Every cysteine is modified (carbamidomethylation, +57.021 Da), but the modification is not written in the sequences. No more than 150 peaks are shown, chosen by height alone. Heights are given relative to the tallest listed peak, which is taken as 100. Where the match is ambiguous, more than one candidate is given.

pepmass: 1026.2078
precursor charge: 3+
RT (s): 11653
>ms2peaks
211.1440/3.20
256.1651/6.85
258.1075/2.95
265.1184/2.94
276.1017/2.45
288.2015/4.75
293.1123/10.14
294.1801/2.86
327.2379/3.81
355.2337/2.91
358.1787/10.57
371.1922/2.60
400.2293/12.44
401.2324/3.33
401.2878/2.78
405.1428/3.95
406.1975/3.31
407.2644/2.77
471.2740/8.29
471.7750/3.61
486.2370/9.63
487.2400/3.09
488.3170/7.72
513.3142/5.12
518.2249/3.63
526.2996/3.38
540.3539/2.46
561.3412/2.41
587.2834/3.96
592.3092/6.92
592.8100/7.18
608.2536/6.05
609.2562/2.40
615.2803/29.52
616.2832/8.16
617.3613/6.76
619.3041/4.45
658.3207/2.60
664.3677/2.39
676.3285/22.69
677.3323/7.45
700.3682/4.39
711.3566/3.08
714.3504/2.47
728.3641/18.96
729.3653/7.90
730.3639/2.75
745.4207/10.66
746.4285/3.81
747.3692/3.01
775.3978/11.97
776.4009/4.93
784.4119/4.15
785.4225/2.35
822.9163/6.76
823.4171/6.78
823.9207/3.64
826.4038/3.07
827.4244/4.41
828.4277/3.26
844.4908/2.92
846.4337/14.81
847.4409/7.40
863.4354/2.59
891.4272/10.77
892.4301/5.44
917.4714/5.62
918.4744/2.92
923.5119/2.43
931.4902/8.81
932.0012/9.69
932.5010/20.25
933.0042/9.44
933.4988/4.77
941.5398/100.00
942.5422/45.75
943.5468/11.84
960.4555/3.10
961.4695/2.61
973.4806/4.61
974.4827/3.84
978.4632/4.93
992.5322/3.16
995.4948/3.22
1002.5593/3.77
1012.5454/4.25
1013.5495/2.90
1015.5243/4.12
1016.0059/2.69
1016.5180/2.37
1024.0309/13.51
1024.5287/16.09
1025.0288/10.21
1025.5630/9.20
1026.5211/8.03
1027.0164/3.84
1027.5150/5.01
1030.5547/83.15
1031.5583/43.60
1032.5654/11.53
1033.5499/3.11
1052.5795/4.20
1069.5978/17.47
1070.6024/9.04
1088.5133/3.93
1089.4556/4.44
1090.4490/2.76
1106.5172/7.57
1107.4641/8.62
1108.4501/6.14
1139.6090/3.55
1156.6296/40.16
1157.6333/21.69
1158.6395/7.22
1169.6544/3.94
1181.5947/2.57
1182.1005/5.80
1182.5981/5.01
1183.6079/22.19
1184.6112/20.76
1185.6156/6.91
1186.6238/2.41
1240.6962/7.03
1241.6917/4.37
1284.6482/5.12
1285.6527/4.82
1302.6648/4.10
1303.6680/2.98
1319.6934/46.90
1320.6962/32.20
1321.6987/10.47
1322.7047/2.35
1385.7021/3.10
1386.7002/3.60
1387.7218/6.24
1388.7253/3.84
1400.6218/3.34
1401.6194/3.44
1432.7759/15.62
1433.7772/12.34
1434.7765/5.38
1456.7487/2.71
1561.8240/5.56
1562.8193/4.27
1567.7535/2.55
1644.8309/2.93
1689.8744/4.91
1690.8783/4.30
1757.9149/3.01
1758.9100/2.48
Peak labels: 211.1440: int PL | 256.1651: b_3 | 258.1075: int QE | 276.1017: int M[+15.9949]Q | 288.2015: y_2 | 327.2379: a_4 | 355.2337: b_4 | 358.1787: int PLM[+15.9949] | 371.1922: int QEI | 401.2878: y_3 | 405.1428: int M[+15.9949]QE | 406.1975: int EIY | 471.2740: y_8²⁺ | 471.7750: y_8²⁺ M+1 | 486.2370: int PLM[+15.9949]Q | 487.2400: int PLM[+15.9949]Q M+1 | 488.3170: y_4 | 518.2249: int LM[+15.9949]QE | 526.2996: y_9-H2O²⁺ | 540.3539: b_6 | 615.2803: int PLM[+15.9949]QE | 616.2832: int PLM[+15.9949]QE M+1 | 617.3613: y_5 | 728.3641: int PLM[+15.9949]QEI | 729.3653: int PLM[+15.9949]QEI M+1 | 730.3639: int PLM[+15.9949]QEI M+2 | 745.4207: y_6 | 746.4285: y_6 M+1 | 784.4119: b_8 | 785.4225: b_8 M+1 | 822.9163: b_15²⁺ | 823.4171: b_15²⁺ M+1 | 823.9207: b_15²⁺ M+2 | 844.4908: y_7 | 931.4902: b_9 | 941.5398: y_8 | 942.5422: y_8 M+1 | 943.5468: y_8 M+2 | 995.4948: b_18-H2O²⁺ | 1002.5593: a_10 | 1012.5454: b_10-H2O | 1013.5495: b_10-H2O M+1 | 1015.5243: y_17-NH3²⁺ | 1024.0309: y_17²⁺ | 1024.5287: y_17²⁺ M+1 | 1025.0288: y_17²⁺ M+2 | 1030.5547: b_10 | 1031.5583: b_10 M+1 | 1032.5654: b_10 M+2 | 1052.5795: y_9-NH3 | 1069.5978: y_9 | 1070.6024: y_9 M+1 | 1139.6090: y_10-NH3 | 1156.6296: y_10 | 1157.6333: y_10 M+1 | 1158.6395: y_10 M+2 | 1240.6962: b_12 | 1241.6917: b_12 M+1 | 1302.6648: y_11-NH3 | 1303.6680: y_11-NH3 M+1 | 1319.6934: y_11 | 1320.6962: y_11 M+1 | 1321.6987: y_11 M+2 | 1322.7047: y_11 M+3 | 1386.7002: b_25-NH3²⁺ | 1387.7218: b_13 | 1388.7253: b_13 M+1 | 1432.7759: y_12 | 1433.7772: y_12 M+1 | 1434.7765: y_12 M+2 | 1561.8240: y_13 | 1562.8193: y_13 M+1 | 1644.8309: b_15 | 1689.8744: y_14 | 1690.8783: y_14 M+1 | 1757.9149: b_16 | 1758.9100: b_16 M+1
Peptide matches:
1. IAAVGKDEFVPLM[+15.9949]QEIYSQPVQESLIR, 99%
Molecular formula: C138H222N34O43S; Monoisotopic mass: 3075.5951 Da; Explained intensity: 67%; Bond coverage: 20 of 26; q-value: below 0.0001; Neutral mass: 3075.602 Da

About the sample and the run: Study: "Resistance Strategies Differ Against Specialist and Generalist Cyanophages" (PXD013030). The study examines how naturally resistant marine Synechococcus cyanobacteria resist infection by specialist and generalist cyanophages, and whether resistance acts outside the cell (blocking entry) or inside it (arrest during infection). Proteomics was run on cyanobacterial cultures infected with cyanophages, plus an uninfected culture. Digested with trypsin. How were the spectra acquired? On Q Exactive, using HCD.